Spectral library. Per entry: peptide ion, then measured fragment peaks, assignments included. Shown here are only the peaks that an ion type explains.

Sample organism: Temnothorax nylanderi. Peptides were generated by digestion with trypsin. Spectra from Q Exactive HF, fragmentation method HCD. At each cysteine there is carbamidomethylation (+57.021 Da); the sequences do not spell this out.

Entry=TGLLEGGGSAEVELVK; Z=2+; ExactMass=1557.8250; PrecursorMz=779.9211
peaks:
{159.077, 226} b2
{171.115, 38} GL internal
{199.181, 99} LL-CO internal
{215.140, 131} LE-CO internal
{227.175, 71} LL internal
{243.135, 206} LE internal
{244.167, 71} a3
{246.183, 103} y2
{254.152, 61} b3-H2O
{270.107, 42} SAE-H2O internal
{272.161, 999} b3
{284.197, 44} GLL internal
{288.120, 47} SAE internal
{357.251, 50} a4
{359.266, 105} y3
{385.245, 119} b4
{488.309, 153} y4
{587.379, 103} y5
{716.421, 85} y6
{787.462, 66} y7
{874.494, 59} y8
{931.511, 168} y9
{988.535, 216} y10
{1045.551, 849} y11
{1156.598, 130} y12-H2O
{1174.596, 570} y12
{1287.684, 158} y13
Assignment confidence: near certain, 99%